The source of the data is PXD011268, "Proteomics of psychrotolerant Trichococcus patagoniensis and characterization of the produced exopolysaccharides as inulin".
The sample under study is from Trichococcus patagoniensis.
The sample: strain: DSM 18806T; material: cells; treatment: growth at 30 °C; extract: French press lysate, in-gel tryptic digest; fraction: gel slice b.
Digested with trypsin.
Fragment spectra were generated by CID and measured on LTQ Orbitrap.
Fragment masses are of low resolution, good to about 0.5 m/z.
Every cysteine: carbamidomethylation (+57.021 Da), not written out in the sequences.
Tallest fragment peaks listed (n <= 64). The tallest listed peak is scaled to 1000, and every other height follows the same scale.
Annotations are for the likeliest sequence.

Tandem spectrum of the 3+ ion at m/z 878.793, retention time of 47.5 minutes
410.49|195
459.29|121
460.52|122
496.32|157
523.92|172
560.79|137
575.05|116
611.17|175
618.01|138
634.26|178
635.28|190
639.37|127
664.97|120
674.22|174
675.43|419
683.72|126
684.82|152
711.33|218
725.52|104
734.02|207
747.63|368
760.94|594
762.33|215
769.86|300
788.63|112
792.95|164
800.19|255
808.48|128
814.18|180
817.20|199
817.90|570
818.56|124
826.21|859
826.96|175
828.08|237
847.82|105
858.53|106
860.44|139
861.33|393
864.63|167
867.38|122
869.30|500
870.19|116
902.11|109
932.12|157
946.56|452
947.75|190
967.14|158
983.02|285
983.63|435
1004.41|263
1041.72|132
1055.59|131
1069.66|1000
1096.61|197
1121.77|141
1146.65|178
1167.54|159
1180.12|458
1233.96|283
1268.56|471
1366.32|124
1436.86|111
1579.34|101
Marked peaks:
496.32  y4
869.30  y7
983.63  y8
1096.61  y9
1167.54  y10
1268.56  y11
635.28  y11(2+)
684.82  y12(2+)
634.26  b11(2+)
683.72  b12(2+)
769.86  b14(2+)
826.21  b15(2+)
932.12  b17(2+)
1180.12  b21(2+)
725.52  b13-H2O(2+)
760.94  b14-H2O(2+)
1004.41  b18-H2O(2+)
1069.66  y19-H2O(2+) or b19(2+)
870.19  y7 isotope
Suggested sequence: INHNLTNSLM[Oxidation]LVTALNPYIGYEK
Match confidence: very likely
Lower-ranked matches: none close
Elemental formula: C118H188N30O36S
Monoisotopic mass: 2633.3523 Da
Share of listed intensity explained: 43%
Bonds covered: 9 of 22
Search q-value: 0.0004
From protein: Fumarate hydratase class II (fumC, A0A2T5I976)
Protein positions: 391-413
Taxon: Trichococcus patagoniensis
Precursor neutral mass: 2633.357 Da